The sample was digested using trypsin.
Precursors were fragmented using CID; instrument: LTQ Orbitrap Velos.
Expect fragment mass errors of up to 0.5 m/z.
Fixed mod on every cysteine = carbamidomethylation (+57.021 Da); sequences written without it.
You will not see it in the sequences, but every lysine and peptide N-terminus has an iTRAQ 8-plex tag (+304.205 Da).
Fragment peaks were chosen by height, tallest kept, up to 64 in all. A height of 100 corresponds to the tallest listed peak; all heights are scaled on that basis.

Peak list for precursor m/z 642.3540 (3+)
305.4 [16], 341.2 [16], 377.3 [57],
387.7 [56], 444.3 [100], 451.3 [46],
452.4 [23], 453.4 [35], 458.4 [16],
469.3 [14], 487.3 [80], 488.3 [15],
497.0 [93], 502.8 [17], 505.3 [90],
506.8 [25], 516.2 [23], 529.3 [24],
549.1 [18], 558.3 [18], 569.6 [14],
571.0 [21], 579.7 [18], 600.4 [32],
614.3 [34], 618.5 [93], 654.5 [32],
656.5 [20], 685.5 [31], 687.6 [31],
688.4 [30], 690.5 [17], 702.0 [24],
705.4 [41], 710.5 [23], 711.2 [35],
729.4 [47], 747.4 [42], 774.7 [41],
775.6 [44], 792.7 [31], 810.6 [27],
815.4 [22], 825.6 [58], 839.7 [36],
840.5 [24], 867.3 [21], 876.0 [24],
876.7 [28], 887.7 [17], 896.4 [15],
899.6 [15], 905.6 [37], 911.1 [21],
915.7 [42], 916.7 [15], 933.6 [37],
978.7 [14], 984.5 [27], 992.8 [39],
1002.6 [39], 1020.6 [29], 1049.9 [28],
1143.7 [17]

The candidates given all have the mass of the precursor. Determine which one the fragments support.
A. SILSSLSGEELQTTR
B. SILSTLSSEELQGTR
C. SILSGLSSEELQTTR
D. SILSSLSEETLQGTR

A
Matched b and y ions stand at 14 for A, 5 for B, 10 for C and 10 for D.

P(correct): 0.99
Ion assignments: y3 +TTR (377.3); y4 +Q (505.3); y6 +EL (747.4); y8 +GE (933.6); y9 +S (1020.6); b4 (705.4); b5 +S (792.7); b6 +L (905.6); b7 +S (992.8); b7 2+ (497.0); b8 +G (1049.9); b13 2+ (825.6); b14 2+ +T (876.0); b6-H2O (887.7); b14-H2O 2+ (867.3); y5 or b3 (618.5); y12 2+ or b10 2+ (654.5); b11-H2O 2+ or y13-H2O 2+ (702.0); y13 2+ or b11 2+ (711.2)